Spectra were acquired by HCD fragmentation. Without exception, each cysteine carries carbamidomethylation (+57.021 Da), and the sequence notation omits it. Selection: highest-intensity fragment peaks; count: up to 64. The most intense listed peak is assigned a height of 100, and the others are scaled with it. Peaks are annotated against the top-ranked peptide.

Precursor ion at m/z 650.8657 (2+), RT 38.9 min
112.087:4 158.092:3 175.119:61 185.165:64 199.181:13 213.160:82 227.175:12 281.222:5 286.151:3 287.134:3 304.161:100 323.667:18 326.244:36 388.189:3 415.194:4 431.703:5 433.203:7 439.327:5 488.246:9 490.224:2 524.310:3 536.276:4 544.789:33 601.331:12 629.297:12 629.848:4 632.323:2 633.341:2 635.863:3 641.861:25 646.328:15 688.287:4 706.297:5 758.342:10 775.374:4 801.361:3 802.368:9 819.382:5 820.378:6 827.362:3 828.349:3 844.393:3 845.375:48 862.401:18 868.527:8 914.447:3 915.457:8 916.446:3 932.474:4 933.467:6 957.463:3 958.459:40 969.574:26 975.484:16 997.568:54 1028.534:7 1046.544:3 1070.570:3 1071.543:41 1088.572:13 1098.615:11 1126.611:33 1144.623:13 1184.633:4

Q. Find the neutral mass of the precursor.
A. Multiplying (m/z − 1.00728) by 2 gives a neutral mass of 1299.717 Da.

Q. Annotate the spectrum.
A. 175.119: y1 | 304.161: y2 | 433.203: y3 | 646.328: y5 | 323.667: y5²⁺ | 775.374: y6 | 388.189: y6²⁺ | 862.401: y7 | 431.703: y7²⁺ | 975.484: y8 | 488.246: y8²⁺ | 1088.572: y9 | 544.789: y9²⁺ | 601.331: y10²⁺ | 213.160: b2 | 326.244: b3 | 439.327: b4 | 868.527: b8 | 997.568: b9 | 1126.611: b10 | 158.092: y1-NH3 | 286.151: y2-H2O | 287.134: y2-NH3 | 415.194: y3-H2O | 629.297: y5-NH3 | 758.342: y6-NH3 | 844.393: y7-H2O | 845.375: y7-NH3 | 958.459: y8-NH3 | 1071.543: y9-NH3 | 536.276: y9-NH3²⁺ | 1184.633: y10-NH3 | 185.165: a2 | 969.574: a9 | 1098.615: a10 | 641.861: parent-H2O²⁺ | 199.181: int(II-CO) | 227.175: int(II) | 112.087: immonium R-NH3

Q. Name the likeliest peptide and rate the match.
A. VIILSEGREER (99%)